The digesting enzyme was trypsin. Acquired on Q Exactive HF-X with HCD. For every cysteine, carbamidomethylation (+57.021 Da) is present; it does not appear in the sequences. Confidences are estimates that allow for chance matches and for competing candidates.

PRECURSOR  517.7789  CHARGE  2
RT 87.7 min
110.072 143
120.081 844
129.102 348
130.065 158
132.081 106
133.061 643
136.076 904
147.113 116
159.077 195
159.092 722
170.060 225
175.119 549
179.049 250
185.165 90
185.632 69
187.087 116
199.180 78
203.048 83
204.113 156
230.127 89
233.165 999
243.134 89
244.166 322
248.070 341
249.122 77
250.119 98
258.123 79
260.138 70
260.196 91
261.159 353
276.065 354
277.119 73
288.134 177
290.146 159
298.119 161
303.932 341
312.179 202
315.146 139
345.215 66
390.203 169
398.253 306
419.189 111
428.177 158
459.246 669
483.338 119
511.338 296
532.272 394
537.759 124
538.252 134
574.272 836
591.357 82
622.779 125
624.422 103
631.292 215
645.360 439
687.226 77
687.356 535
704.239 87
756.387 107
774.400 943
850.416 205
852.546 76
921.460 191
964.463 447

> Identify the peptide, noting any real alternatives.
LFEILEDR
Confidence: confident, 99%

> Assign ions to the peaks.
120.081 is imm. F; 175.119 is y1; 233.165 is a2; 261.159 is b2; 290.146 is y2; 390.203 is b3; 419.189 is y3; 532.272 is y4; 645.360 is y5; 756.387 is y6-H2O; 774.400 is y6; 921.460 is y7
Further peaks fit a co-eluting peptide: RQILLPFRKPLIVFTPK (4+, m/z 517.33): 147.113 is y1; 244.166 is y2; 345.215 is y3; 398.253 is b3; 511.338 is b4; 624.422 is b5